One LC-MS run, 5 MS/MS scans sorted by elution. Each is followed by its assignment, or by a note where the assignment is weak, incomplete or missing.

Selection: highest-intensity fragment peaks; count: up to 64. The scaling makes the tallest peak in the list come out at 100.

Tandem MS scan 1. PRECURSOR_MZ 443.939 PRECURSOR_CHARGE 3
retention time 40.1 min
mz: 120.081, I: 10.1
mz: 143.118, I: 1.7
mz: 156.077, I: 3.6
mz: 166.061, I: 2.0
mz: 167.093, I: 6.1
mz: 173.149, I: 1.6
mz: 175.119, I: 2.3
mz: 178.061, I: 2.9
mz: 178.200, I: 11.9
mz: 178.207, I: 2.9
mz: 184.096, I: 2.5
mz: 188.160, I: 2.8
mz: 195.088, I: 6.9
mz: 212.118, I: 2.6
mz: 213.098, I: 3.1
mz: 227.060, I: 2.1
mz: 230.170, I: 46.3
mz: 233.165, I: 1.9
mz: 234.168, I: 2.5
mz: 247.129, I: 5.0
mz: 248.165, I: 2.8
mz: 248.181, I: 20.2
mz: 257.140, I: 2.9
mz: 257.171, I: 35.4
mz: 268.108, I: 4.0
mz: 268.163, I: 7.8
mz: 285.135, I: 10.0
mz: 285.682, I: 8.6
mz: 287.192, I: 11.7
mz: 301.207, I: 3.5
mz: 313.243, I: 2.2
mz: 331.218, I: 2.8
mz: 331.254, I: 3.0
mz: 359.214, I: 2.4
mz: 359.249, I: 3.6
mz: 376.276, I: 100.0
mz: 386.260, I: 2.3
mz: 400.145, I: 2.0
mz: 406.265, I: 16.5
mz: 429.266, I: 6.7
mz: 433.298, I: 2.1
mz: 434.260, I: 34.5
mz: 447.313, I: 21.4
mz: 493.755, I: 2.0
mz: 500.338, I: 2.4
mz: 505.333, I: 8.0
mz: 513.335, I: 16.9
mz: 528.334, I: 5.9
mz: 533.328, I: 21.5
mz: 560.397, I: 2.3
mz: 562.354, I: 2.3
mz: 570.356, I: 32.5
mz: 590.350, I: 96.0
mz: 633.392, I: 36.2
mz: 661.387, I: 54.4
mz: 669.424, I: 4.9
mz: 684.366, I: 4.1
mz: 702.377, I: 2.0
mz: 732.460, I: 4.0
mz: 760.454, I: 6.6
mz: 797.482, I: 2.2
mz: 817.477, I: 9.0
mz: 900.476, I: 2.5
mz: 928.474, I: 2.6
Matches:
1. [TMT6plex]-GFVGAVGHK[TMT6plex] (prob. 99%)
Calculated monoisotopic mass: 1328.7971 Da | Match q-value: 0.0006
Assignments: 376.276 y1+ +K[TMT6plex]; 513.335 y2+ +H; 257.171 y2++; 570.356 y3+ +G; 285.682 y3++; 669.424 y4+ +V; 797.482 y6+ +GA; 287.192 b1+ +[TMT6plex]-G; 434.260 b2+ +F; 533.328 b3+ +V; 590.350 b4+ +G; 661.387 b5+ +A; 760.454 b6+ +V; 817.477 b7+ +G; 359.249 y1-NH3+; 406.265 a2+; 505.333 a3+; 562.354 a4+; 633.392 a5+; 732.460 a6+; 167.093 int(GH-CO); 195.088 int(GH); 120.081 imm F; 230.170 cleaved tag

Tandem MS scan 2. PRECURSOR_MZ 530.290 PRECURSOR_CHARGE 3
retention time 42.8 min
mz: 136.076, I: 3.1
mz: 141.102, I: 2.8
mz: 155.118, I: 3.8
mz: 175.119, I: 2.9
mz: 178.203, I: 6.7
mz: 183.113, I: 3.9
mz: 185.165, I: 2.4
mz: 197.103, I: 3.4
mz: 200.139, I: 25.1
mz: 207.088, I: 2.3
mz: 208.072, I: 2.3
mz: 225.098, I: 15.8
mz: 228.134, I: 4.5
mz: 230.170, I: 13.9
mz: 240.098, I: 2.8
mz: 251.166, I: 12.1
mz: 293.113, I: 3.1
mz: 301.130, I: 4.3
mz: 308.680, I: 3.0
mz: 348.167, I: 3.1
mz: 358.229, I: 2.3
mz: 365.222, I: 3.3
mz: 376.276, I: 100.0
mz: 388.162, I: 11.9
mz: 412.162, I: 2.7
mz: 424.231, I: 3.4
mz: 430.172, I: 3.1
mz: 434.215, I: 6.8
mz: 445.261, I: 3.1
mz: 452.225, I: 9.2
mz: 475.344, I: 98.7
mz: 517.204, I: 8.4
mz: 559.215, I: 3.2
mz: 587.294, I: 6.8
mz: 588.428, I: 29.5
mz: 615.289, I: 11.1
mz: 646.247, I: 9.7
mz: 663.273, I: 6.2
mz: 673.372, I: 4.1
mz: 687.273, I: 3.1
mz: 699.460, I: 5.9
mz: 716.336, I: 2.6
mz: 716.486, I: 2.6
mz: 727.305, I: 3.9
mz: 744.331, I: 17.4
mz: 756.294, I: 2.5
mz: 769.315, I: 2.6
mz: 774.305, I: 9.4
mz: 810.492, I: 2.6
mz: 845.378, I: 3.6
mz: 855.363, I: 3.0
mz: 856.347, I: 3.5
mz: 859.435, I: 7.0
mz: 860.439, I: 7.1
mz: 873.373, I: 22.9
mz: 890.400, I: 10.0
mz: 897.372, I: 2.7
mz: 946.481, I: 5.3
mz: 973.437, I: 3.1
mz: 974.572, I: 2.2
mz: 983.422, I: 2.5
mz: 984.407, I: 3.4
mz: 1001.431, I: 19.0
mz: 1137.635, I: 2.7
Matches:
1. NISHYEEQLVK[TMT6plex] (prob. 99%)
Calculated monoisotopic mass: 1587.8460 Da | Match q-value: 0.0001
Assignments: 376.276 y1+ +K[TMT6plex]; 475.344 y2+ +V; 588.428 y3+ +L; 716.486 y4+ +Q; 974.572 y6+ +EE; 1137.635 y7+ +Y; 228.134 b2+ +NI; 452.225 b4+ +SH; 615.289 b5+ +Y; 744.331 b6+ +E; 873.373 b7+ +E; 1001.431 b8+ +Q; 699.460 y4-NH3+; 434.215 b4-H2O+; 727.305 b6-NH3+; 855.363 b7-H2O+; 856.347 b7-NH3+; 983.422 b8-H2O+; 984.407 b8-NH3+; 200.139 a2+; 424.231 a4+; 587.294 a5+; 716.336 a6+; 845.378 a7+; 973.437 a8+; 197.103 int(SH-CO); 207.088 int(SH-H2O); 225.098 int(SH); 293.113 int(YE); 301.130 int(HY); 388.162 int(SHY); 412.162 int(HYE-H2O); 430.172 int(HYE); 517.204 int(SHYE); 559.215 int(HYEE); 136.076 imm Y; 230.170 cleaved tag

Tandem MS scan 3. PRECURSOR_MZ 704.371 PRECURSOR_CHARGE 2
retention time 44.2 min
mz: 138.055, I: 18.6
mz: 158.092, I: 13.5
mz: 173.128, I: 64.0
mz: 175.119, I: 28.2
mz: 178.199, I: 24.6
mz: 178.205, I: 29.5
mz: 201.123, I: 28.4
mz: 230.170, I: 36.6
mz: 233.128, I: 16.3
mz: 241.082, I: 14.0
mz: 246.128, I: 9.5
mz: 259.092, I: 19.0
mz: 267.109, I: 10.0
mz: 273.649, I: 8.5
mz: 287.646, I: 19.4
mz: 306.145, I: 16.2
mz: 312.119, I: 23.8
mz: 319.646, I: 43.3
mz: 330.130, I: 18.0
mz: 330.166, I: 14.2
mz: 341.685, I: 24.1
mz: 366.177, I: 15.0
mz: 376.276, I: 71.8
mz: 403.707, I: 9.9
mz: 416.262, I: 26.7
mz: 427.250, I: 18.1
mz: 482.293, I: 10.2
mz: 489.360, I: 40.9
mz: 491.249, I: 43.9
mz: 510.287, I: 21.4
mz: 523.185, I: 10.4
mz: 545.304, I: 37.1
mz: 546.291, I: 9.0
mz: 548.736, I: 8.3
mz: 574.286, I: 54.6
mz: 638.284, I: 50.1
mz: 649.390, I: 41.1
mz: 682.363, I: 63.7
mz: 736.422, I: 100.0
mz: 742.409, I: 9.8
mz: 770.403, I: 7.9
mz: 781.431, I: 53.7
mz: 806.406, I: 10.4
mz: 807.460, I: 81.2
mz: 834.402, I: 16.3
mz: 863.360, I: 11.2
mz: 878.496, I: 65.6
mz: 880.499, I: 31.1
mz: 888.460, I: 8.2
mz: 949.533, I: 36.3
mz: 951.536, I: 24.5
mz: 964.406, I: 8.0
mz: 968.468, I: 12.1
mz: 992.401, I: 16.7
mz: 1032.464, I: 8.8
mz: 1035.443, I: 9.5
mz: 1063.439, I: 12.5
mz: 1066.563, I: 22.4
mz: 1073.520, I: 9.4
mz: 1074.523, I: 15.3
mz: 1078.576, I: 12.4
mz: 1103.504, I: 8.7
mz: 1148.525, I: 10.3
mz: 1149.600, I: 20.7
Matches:
1. SIEEAAASC[Carbamidomethyl]IK[TMT6plex] (prob. 99%)
Calculated monoisotopic mass: 1406.7278 Da | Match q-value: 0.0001
Assignments: 376.276 y1+ +K[TMT6plex]; 489.360 y2+ +I; 649.390 y3+ +C[Carbamidomethyl]; 736.422 y4+ +S; 807.460 y5+ +A; 878.496 y6+ +A; 949.533 y7+ +A; 1078.576 y8+ +E; 201.123 b2+ +SI; 330.166 b3+ +E; 1032.464 b10+; 173.128 a2+; 312.119 int(EEA-H2O); 330.130 int(EEA); 230.170 cleaved tag

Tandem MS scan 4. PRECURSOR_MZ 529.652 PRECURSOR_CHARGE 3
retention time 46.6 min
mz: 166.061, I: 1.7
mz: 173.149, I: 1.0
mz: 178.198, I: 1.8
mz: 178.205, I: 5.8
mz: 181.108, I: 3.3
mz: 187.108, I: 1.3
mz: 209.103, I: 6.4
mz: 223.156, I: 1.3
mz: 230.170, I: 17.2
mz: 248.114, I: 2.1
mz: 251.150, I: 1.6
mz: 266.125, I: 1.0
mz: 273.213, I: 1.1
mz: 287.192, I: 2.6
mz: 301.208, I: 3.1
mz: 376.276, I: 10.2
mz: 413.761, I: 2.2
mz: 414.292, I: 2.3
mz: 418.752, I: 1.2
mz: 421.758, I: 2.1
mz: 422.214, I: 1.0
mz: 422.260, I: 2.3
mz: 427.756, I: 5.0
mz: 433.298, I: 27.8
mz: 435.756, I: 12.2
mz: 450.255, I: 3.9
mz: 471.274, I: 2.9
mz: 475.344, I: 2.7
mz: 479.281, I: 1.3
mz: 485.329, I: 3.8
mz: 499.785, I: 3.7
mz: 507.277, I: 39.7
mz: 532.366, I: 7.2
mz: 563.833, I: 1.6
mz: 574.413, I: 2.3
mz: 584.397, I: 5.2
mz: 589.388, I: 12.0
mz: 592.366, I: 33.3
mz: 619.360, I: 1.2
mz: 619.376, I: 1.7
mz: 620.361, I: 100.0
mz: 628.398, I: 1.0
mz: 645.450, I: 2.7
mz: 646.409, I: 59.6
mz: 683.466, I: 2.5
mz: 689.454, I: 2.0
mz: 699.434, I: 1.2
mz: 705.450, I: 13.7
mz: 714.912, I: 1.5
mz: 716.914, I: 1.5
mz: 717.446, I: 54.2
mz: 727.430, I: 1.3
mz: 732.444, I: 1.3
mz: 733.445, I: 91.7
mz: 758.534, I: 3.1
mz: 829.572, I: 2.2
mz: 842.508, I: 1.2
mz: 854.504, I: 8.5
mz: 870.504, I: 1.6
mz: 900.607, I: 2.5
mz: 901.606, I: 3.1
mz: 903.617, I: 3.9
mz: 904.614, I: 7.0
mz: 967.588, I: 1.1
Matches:
1. [TMT6plex]-GYGIIHAGGVGK[TMT6plex] (prob. 99%)
Calculated monoisotopic mass: 1585.9346 Da | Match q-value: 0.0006
Assignments: 376.276 y1+ +K[TMT6plex]; 433.298 y2+ +G; 532.366 y3+ +V; 589.388 y4+ +G; 646.409 y5+ +G; 717.446 y6+ +A; 854.504 y7+ +H; 427.756 y7++; 967.588 y8+ +I; 287.192 b1+ +[TMT6plex]-G; 450.255 b2+ +Y; 507.277 b3+ +G; 620.361 b4+ +I; 733.445 b5+ +I; 870.504 b6+ +H; 435.756 b6++; 471.274 b7++ +A; 499.785 b8++ +G; 422.260 a2+; 479.281 a3+; 592.366 a4+; 705.450 a5+; 842.508 a6+; 181.108 int(HA-CO); 209.103 int(HA); 223.156 int(IH-CO); 251.150 int(IH); 266.125 int(HAG); 230.170 cleaved tag

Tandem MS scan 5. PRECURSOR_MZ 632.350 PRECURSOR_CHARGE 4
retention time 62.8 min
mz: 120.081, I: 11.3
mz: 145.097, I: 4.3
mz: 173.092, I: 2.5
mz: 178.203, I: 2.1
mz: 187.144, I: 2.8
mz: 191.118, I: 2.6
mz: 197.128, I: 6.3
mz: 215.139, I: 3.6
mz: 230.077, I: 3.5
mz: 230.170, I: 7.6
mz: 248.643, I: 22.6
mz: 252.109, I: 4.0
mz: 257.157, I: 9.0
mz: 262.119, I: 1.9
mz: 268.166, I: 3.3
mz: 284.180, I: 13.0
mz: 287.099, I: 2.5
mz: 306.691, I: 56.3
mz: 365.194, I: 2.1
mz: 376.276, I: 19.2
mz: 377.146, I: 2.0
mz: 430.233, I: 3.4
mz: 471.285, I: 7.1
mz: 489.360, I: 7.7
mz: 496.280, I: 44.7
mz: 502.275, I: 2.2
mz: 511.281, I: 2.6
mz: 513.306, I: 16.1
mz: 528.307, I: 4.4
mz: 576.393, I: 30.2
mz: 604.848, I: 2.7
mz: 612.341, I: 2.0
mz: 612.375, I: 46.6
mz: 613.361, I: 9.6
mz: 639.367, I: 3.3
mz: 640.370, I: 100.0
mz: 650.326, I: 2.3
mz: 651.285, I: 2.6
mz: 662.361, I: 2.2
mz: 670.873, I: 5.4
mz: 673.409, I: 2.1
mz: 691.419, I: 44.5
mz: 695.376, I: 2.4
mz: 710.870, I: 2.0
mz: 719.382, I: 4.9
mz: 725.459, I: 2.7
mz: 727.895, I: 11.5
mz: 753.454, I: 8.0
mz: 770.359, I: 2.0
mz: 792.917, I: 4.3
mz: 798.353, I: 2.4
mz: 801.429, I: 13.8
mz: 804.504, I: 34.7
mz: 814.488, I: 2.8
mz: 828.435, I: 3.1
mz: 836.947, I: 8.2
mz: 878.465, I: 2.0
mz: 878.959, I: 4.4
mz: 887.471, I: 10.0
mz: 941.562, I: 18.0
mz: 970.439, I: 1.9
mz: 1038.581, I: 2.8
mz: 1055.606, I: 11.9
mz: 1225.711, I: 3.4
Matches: unidentified

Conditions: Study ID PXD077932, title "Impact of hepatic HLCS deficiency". The sample was prepared from Mus musculus. The proteins were cleaved with trypsin. Setup: Orbitrap Fusion Lumos, HCD.